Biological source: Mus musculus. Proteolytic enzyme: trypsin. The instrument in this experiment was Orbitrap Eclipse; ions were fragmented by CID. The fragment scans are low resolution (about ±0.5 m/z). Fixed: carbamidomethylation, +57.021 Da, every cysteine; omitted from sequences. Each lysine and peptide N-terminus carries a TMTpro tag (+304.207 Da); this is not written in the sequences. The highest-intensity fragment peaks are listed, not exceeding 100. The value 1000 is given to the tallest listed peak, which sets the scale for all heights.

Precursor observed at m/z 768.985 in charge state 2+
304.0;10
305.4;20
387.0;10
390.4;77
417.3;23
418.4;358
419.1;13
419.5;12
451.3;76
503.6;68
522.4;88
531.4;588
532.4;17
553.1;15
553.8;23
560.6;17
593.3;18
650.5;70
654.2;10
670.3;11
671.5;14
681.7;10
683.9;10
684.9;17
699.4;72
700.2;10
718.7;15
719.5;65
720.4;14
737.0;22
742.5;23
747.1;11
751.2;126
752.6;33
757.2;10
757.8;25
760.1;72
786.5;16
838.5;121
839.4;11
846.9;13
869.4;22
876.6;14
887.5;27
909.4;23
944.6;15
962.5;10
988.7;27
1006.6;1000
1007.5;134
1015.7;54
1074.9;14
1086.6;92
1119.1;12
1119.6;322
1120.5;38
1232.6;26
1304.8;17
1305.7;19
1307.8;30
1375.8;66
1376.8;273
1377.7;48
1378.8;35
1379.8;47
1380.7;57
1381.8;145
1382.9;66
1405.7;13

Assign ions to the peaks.
y_1	451.3
y_2	522.4
y_7++	503.6
y_8	1119.6
b_1	418.4
b_7	1015.7
b_8	1086.6
y_7-NH3	988.7
b_4-H2O	742.5
a_1	390.4
precursor-H2O++	760.1
y_8 M+1	1120.5

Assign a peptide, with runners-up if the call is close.
INEVLAAAK
Confidence in the match: firm, 98%

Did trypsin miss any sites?
Missed sites: 0.

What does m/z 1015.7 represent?
At m/z 1015.7 the ion is b_7, which denotes the first 7 residues (INEVLAA), charge 1+.

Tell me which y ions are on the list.
y1, y2, y7 and y8.